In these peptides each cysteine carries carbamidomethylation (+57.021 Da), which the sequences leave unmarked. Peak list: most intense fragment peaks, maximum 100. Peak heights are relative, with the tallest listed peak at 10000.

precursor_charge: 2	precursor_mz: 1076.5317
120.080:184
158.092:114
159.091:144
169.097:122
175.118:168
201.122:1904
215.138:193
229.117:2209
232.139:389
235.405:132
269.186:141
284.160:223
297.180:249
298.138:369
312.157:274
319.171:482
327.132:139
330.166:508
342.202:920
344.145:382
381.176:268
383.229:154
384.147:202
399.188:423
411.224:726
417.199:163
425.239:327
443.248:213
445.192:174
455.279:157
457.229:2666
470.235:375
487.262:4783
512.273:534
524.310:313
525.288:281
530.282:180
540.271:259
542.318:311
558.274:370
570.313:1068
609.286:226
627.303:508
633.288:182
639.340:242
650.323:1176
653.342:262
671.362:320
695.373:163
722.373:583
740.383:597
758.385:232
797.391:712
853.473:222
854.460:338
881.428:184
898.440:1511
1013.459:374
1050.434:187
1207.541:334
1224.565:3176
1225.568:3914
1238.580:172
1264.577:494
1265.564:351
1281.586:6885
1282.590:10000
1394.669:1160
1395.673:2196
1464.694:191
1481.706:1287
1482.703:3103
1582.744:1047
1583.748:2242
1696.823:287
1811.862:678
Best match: DIIDLTSLGPNDTFYPASGR (prob. 99%)
Bonds covered: 16 of 19
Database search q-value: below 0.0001
Protein match: DnaJ domain-containing protein (TGME49_232050, A0A125YZM0)
Protein positions: 287-306
Organism: Toxoplasma gondii
Neutral mass: 2151.049 Da
Order not shown by the fragments: D1-I2, P10-N11, P16-A17
Fragment matches: 175.12 is y1 | 232.14 is y2 | 319.17 is y3 | 487.26 is y5 | 650.32 is y6 | 797.39 is y7 | 898.44 is y8 | 1013.46 is y9 | 1224.57 is y11 | 1281.59 is y12 | 1394.67 is y13 | 1481.71 is y14 | 1582.74 is y15 | 229.12 is b2 | 342.20 is b3 | 457.23 is b4 | 570.31 is b5 | 671.36 is b6 | 758.39 is b7 | 158.09 is y1-17 | 470.24 is y5-17 | 633.29 is y6-17 | 1207.54 is y11-17 | 653.34 is b6-18 | 740.38 is b7-18 | 853.47 is b8-18 | 201.12 is a2 | 542.32 is a5 | 169.10 is int PA | 215.14 is int LT | 312.16 is int DLT-18 | 327.13 is int PND | 330.17 is int DLT | 417.20 is int DLTS | 443.25 is int IDLT | 120.08 is imm. F | 1225.57 is y11 isotope | 1282.59 is y12 isotope

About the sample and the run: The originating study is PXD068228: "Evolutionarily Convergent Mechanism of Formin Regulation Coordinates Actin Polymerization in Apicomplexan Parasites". Taxonomy: Toxoplasma gondii ME49. Bead-bound proteins boiled in reducing buffer, partly separated on 12% Bis-Tris gel, Coomassie-stained, excised, reduced, alkylated, trypsin-digested in gel; 2 h C18 nanoLC on Orbitrap Eclipse, data-dependent HCD MS2. Experimental condition: strain: ME49; extract: in-gel tryptic digest. Proteolysis: trypsin. MS/MS acquired on Orbitrap Eclipse.